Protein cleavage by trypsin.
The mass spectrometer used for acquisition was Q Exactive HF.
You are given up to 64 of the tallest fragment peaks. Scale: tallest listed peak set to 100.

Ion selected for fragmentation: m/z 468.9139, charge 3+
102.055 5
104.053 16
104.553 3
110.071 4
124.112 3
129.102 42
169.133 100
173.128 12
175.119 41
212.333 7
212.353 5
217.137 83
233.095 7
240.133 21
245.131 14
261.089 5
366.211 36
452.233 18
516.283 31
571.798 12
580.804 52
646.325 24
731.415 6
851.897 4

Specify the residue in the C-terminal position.
Arginine, i.e. R.

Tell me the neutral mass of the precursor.
Subtract 1.00728 from the m/z and multiply the result by 3: 1403.720 Da.

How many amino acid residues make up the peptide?
Residues: 12.

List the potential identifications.
LMEKGDTGRLER
Estimated confidence: 0.99

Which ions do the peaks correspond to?
* 102.055 = imm(E)
* 104.053 = imm(M)
* 175.119 = y1
* 217.137 = a2
* 233.095 = ME-CO internal
* 245.131 = b2
* 261.089 = ME internal
* 366.211 = y6^2
* 452.233 = y8^2
* 516.283 = y9^2
* 571.798 = y10-H2O^2
* 580.804 = y10^2
* 646.325 = y11^2
* 731.415 = y6

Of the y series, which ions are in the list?
y1, y6, y8, y9, y10 and y11.

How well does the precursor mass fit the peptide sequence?
Calculated m/z 468.9136 implies an error of +0.5 ppm.